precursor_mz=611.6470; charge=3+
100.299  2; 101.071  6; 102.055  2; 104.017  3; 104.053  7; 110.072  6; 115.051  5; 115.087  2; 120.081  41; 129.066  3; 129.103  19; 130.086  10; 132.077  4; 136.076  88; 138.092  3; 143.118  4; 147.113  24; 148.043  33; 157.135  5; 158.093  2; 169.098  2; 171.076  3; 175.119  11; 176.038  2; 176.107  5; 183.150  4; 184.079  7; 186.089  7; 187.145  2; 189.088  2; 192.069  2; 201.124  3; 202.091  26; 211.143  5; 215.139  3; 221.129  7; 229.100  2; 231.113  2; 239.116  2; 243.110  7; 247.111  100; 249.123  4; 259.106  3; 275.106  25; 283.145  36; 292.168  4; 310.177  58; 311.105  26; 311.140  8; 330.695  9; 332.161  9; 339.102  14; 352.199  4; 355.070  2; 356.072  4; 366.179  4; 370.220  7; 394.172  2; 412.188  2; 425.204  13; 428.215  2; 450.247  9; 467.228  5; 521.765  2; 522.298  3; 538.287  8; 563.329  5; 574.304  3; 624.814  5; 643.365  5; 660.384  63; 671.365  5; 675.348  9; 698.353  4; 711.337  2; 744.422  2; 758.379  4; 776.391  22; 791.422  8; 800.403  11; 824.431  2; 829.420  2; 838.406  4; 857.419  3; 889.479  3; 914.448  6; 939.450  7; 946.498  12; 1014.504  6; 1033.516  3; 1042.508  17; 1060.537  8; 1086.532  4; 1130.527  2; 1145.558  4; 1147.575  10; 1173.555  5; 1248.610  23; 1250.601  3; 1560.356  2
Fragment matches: y1 at 175.12 | y3 at 450.25 | y4 at 563.33 | y5 at 660.38 | y5²⁺ at 330.70 | y6 at 791.42 | y9 at 1033.52 | b2 at 115.05 | b4 at 370.22 | b7 at 671.37 | b8 at 800.40 | b9 at 857.42 | b10 at 914.45 | b11 at 1042.51 | b11²⁺ at 521.77 | b12 at 1173.56 | y1-NH3 at 158.09 | y5-NH3 at 643.37 | y10-NH3 at 1145.56 | GGQ internal at 243.11 | immonium Q at 101.07 | immonium E at 102.06 | immonium M at 104.05 | immonium F at 120.08
Shortlist:
1) GGVRPGFEGGQMPLFQR: secure
PTMs: none
Calculated mass: 1831.9152 Da
Intensity explained: 24%
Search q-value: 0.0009
From protein: Large ribosomal subunit protein uL15 (rplO, P19946)
Measured neutral mass: 1831.919 Da
Termini: one end was not made by the enzyme
Residues the ladder does not order: V3-R4, P5-F7, F15-Q16

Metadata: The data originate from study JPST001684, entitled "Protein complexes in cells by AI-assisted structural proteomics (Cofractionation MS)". Source species: Bacillus subtilis subsp. subtilis str. 168. The study maps protein–protein interactions in Bacillus subtilis by combining in-cell crosslinking MS, co-fractionation MS and AlphaFold-Multimer structure prediction. In this co-fractionation dataset, lysates of cells crosslinked in vivo with DSSO and of untreated cells (three replicates each) were separated by size exclusion chromatography and fractions analysed by label-free LC-MS/MS to compare co-elution profiles. Sample conditions: strain: 168. Proteins were digested with trypsin. Measured on Q Exactive.